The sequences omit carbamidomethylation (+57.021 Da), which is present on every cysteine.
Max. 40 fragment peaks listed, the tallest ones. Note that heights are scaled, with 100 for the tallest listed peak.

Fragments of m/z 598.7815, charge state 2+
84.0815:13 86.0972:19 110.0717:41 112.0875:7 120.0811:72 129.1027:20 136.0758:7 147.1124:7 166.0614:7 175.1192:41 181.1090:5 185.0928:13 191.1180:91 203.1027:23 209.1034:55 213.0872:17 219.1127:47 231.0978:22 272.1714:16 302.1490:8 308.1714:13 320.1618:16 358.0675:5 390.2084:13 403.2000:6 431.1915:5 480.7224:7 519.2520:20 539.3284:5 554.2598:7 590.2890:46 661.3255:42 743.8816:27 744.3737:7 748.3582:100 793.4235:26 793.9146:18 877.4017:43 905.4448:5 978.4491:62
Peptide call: AFTESAAENTR (0.99)
Modified residues: none; Error: +1.3 ppm; Bonds covered: 8 of 10; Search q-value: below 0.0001; From protein: Anthranilate synthase component I (trpE, Q0RGU4); Location: 261-271; Taxon: Frankia alni; Order taken from the database: A1-F2, N9-T10
Peak annotations:
175.12 → y(1) +R
390.21 → y(3) +NT
519.25 → y(4) +E
590.29 → y(5) +A
661.33 → y(6) +A
748.36 → y(7) +S
877.40 → y(8) +E
978.45 → y(9) +T
219.11 → b(2) +AF
320.16 → b(3) +T
480.72 → y(9)-H2O²⁺
554.26 → y(10)-H2O²⁺
302.15 → b(3)-H2O
431.19 → b(4)-H2O
191.12 → a(2)
203.10 → int(TE-CO)
213.09 → int(TE-H2O)
231.10 → int(TE)
112.09 → imm R-NH3
120.08 → imm F

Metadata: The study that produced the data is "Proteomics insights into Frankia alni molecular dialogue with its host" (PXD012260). The sample derives from Frankia alni ACN14a. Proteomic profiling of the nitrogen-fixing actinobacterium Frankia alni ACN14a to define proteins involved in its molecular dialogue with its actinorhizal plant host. Sample conditions: strain: ACN14a. The digesting enzyme was trypsin. MS used: Q Exactive.